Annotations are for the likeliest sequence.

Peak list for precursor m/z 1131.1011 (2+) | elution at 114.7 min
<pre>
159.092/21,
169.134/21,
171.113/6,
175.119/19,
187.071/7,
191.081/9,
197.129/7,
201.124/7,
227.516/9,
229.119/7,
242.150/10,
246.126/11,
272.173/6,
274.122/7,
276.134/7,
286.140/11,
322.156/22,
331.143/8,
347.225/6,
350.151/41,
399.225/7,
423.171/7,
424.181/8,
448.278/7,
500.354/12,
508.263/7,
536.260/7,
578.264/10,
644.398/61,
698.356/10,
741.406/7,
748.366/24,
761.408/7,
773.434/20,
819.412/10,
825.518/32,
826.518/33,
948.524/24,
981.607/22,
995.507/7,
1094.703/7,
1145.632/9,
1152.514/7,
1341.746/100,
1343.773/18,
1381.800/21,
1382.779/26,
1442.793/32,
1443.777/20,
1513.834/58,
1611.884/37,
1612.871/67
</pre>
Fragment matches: 1341.746 -> y13, 1612.871 -> y16, 644.398 -> y6, 1513.834 -> y15, 350.151 -> b2, 1442.793 -> y14, 748.366 -> b6, 322.156 -> a2, 159.092 -> immonium W, 169.134 -> int PV-CO, 773.434 -> y7, 286.140 -> int DAV, 578.264 -> b4, 819.412 -> b7, 242.150 -> int AVA, 1145.632 -> y11, 399.225 -> int LDAV, 274.122 -> int AAM, 187.071 -> int DA, 229.119 -> int LD, 448.278 -> y4, 201.124 -> int VT, 197.129 -> int PV, 171.113 -> int AV, 347.225 -> y3
Putative IDs:
1. YWLDAVATPVAAMVEPVTSLK | 0.99
Formula: C105H165N23O30S
Precursor mass error: +2.8 ppm
Explained intensity: 60%
Cleavages seen: 11 of 20
From protein: Polyketide synthase type I (MXAN_4529, Q1D3S6)
Taxon: Myxococcus xanthus

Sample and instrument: Taxon: Myxococcus xanthus DK 1622. Peptides were produced with trypsin as the protease. The experiment used Q Exactive as its mass spectrometer.